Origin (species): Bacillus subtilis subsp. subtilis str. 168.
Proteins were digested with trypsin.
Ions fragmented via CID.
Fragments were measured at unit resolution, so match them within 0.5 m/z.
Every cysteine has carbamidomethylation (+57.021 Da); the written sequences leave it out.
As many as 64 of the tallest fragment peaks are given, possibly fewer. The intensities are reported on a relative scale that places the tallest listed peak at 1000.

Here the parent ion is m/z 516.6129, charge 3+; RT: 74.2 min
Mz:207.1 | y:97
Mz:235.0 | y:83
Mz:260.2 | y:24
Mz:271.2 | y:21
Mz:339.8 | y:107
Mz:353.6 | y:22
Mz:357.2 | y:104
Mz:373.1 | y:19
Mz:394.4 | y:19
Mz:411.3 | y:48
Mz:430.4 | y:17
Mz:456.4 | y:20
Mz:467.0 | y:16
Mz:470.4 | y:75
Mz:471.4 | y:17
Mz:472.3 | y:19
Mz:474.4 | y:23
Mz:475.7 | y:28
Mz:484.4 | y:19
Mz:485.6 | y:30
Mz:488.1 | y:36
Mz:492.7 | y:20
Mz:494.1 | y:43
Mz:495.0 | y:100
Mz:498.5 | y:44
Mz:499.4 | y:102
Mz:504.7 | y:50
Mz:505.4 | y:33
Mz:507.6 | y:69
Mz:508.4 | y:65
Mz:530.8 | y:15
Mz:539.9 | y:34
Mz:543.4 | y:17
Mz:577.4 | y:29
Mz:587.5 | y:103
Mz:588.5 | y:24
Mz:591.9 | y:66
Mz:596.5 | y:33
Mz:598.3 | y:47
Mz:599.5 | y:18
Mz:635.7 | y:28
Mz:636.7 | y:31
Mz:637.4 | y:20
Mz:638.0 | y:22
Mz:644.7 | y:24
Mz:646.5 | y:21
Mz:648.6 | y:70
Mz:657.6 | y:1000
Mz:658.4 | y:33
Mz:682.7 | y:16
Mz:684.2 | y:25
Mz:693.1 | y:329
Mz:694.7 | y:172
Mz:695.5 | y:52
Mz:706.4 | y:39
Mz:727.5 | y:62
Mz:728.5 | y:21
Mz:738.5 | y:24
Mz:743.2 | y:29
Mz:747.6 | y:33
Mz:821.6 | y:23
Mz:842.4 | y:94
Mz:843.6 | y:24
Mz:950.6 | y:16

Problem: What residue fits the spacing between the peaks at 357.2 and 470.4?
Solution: The step is 113.2; leucine or isoleucine (L/I) has residue mass 113.1 and matches it.

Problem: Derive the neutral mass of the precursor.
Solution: First m/z − 1.00728, then × 3: 1546.817 Da.

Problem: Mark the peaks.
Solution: 260.2 y2 +LK, 357.2 y3 +P, 470.4 y4 +I, 598.3 y5 +Q, 727.5 y6 +E, 842.4 y7 +D, 591.9 y10²⁺ +RAL, 657.6 y11²⁺ +M, 693.1 y12²⁺ +A, 235.0 b2 +YA, 706.4 b6, 353.6 b6²⁺, 821.6 b7 +D, 411.3 b7²⁺, 475.7 b8²⁺ +E, 539.9 b9²⁺ +Q, 596.5 b10²⁺ +I, 587.5 b10-H2O²⁺, 207.1 a2, 471.4 y4+i, 728.5 y6+i, 843.6 y7+i

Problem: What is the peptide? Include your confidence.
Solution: YAMRALDEQIPLK
Chance of being right: 99%

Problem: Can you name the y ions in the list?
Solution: y2, y3, y4, y5, y6, y7, y10, y11 and y12.

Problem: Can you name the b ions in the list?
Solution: b2, b6, b7, b8, b9 and b10.